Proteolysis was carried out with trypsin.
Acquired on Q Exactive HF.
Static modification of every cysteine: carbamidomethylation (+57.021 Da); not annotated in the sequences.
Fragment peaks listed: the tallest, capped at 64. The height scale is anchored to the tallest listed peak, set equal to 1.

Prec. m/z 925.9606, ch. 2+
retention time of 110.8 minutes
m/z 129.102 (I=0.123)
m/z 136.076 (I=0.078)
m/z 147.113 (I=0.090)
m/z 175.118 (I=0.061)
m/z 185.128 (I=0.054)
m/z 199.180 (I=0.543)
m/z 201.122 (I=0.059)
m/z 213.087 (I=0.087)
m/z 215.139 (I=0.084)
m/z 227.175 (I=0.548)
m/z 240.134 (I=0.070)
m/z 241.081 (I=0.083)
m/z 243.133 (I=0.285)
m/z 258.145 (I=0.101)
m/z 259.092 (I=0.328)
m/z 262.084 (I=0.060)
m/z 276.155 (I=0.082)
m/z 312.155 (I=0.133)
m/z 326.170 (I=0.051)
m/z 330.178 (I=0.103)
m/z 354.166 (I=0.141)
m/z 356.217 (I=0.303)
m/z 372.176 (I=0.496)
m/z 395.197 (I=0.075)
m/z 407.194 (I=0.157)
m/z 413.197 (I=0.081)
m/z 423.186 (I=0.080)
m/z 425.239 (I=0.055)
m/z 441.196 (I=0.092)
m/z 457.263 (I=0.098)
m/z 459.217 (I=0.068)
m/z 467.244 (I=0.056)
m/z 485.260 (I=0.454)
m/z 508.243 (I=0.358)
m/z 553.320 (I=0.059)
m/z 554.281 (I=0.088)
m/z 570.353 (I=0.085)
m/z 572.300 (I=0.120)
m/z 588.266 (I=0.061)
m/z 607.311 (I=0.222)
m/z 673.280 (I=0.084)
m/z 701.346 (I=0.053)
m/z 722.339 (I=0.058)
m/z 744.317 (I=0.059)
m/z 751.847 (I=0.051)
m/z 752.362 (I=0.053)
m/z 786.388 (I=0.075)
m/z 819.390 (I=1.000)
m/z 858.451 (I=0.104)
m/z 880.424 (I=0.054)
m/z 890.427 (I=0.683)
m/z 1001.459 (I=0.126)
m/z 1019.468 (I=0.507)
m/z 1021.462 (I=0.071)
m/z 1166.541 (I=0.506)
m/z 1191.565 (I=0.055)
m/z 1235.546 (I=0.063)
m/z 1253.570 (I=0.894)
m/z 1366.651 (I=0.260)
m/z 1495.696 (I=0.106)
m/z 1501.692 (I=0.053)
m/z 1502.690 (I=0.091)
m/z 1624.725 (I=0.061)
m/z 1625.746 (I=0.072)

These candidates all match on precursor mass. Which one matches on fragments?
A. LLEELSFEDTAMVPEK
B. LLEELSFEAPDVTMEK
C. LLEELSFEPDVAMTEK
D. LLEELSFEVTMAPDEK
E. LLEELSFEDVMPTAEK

B = LLEELSFEAPDVTMEK.

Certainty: 99%
Identified fragments: 147.113 is y1, 276.155 is y2, 407.194 is y3, 508.243 is y4, 607.311 is y5, 722.339 is y6, 819.390 is y7, 890.427 is y8, 1019.468 is y9, 1166.541 is y10, 1253.570 is y11, 1366.651 is y12, 1495.696 is y13, 1624.725 is y14, 227.175 is b2, 356.217 is b3, 485.260 is b4, 129.102 is y1-H2O, 258.145 is y2-H2O, 1001.459 is y9-H2O, 467.244 is b4-H2O, 199.180 is a2, 457.263 is a4, 201.122 is int. LS, 213.087 is int. PD, 215.139 is int. LE-CO, 241.081 is int. EE-H2O, 243.133 is int. LE, 259.092 is int. EE, 312.155 is int. PDV, 354.166 is int. LEE-H2O, 372.176 is int. LEE, 673.280 is int. PDVTME